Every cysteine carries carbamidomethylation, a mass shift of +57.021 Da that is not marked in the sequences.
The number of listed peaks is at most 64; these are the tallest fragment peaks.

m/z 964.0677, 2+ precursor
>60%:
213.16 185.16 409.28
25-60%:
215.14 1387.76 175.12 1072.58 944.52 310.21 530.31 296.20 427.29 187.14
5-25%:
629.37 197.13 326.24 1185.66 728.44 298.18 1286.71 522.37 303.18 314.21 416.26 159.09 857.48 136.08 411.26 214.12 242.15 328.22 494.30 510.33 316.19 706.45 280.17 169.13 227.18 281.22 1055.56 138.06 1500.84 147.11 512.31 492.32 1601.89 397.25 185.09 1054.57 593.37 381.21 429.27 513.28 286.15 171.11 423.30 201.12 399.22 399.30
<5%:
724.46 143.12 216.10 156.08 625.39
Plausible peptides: {"LVLTITTLQSEVVNLQR": "very strong, 99%"}
Calculated monoisotopic mass: 1926.1150 Da
Mass error: +3.0 ppm
Backbone bonds with an ion: 15 of 16
Labelled peaks: 175.12 y1, 185.16 a2, 187.14 int(LT-CO), 197.13 int(LT-H2O), 213.16 b2, 214.12 int(VN), 215.14 int(LT), 216.10 int(QS), 242.15 int(LQ), 286.15 y2-NH3, 296.20 int(VLT-H2O), 298.18 int(TIT-H2O), 303.18 y2, 310.21 int(LTI-H2O), 314.21 int(VLT), 316.19 int(TIT), 326.24 b3, 328.22 int(LTI), 399.30 a4, 409.28 b4-H2O, 416.26 y3, 427.29 b4, 429.27 int(LTIT), 513.28 y4-NH3, 522.37 b5-H2O, 530.31 y4, 629.37 y5, 724.46 b7-H2O, 728.44 y6, 857.48 y7, 944.52 y8, 1054.57 y9-H2O, 1055.56 y9-NH3, 1072.58 y9, 1185.66 y10, 1286.71 y11, 1387.76 y12, 1500.84 y13, 1601.89 y14

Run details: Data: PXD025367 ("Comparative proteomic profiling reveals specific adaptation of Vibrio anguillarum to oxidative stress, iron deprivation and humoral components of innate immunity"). Cultures in LB with 2% salt (LBs20) at 25°C harvested at several OD600 values or grown in M9va with salmon serum; pellet and secretome separated, bead homogenization, TCA precipitation, trypsin digestion, nanoLC-MS/MS on Ultimate 3000 with Q Exactive. Recorded for this sample: organism: Vibrio anguillarum. Proteins were cut into peptides with trypsin. Instrument and fragmentation method: Q Exactive, HCD.